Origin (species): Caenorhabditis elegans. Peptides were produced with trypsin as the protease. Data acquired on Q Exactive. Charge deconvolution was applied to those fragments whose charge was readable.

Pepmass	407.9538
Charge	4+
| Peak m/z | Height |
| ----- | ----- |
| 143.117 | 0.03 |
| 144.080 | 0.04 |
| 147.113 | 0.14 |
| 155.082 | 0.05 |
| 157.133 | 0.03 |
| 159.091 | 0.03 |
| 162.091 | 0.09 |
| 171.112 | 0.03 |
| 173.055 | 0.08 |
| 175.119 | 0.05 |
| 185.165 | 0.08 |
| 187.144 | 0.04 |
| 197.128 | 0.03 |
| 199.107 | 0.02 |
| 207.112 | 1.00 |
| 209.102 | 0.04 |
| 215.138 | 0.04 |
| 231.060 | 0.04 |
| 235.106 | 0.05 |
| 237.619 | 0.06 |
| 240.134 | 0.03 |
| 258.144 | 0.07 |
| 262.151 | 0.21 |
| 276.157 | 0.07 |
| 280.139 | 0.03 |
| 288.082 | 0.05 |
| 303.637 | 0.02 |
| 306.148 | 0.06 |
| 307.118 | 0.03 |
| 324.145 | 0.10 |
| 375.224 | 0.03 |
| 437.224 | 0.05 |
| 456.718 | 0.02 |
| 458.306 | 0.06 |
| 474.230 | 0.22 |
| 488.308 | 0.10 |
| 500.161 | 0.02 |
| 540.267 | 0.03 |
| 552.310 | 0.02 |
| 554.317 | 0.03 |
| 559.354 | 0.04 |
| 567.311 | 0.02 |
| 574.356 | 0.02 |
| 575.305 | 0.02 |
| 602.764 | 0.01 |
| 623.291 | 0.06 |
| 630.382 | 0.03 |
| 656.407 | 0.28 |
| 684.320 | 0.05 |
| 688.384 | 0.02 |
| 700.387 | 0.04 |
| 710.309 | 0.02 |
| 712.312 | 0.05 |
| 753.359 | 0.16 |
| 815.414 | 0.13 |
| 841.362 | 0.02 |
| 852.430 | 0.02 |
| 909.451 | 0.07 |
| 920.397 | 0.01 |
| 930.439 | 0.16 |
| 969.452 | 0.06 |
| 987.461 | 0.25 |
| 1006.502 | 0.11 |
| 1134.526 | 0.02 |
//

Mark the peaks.
imm(W) (159.091), y(1) (175.119), y(4)²⁺ (237.619), y(2) (262.151), internal AAH (280.139), y(5)²⁺ (306.148), b(2) (324.145), b(3) (437.224), y(4) (474.230), b(5) (623.291), b(13)²⁺ (684.320), y(7) (753.359), y(8) (852.430), y(9) (909.451), y(10) (1006.502)

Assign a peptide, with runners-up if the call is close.
WHIGEPGVAAHPN[Deamidated]SR
Reliability: firm

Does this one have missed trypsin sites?
It has none.

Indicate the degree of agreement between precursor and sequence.
Computed m/z 407.9537, giving +0.3 ppm error.

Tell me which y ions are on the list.
y1, y2, y4, y5, y7, y8, y9 and y10.

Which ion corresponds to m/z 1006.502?
m/z 1006.502 corresponds to y(10), i.e. the last 10 residues (PGVAAHPNSR), charge 1+.